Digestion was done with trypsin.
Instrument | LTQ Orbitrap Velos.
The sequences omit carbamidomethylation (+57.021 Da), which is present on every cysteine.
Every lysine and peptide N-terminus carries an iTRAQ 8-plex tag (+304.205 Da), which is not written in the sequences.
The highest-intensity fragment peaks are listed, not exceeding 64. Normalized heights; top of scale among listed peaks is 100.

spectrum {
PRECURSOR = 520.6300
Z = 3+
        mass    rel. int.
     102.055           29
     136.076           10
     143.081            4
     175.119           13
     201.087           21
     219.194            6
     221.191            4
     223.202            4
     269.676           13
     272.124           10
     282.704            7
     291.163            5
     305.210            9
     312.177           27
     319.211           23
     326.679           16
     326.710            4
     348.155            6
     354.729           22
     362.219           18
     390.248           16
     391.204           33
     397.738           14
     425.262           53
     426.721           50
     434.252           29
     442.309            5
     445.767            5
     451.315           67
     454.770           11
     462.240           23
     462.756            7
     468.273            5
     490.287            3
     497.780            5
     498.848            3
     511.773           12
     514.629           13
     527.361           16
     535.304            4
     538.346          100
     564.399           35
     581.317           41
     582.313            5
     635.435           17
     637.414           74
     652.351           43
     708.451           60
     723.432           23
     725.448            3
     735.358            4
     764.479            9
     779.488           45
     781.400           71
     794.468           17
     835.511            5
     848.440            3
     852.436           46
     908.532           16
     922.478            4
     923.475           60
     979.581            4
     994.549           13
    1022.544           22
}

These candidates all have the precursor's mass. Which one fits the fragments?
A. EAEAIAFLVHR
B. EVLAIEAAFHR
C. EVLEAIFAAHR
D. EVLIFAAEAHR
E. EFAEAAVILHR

It's E: EFAEAAVILHR. Matches among the b and y ions: 3 for A, 3 for B, 3 for C, 3 for D and 20 for E.

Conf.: secure, 99%
Marked peaks:
102.055 → imm. E
143.081 → int AA
175.119 → y1
201.087 → int AE
269.676 → y4++
272.124 → int AEA
305.210 → tag ion
312.177 → y2
319.211 → y5++
348.155 → int FAE
354.729 → y6++
390.248 → y7++
425.262 → y3
434.252 → b1
445.767 → y8-H2O++
454.770 → y8++
490.287 → y9++
514.629 → parent-H2O+++
538.346 → y4
581.317 → b2
637.414 → y5
708.451 → y6
779.488 → y7
781.400 → b4
852.436 → b5
908.532 → y8
923.475 → b6
994.549 → a7
1022.544 → b7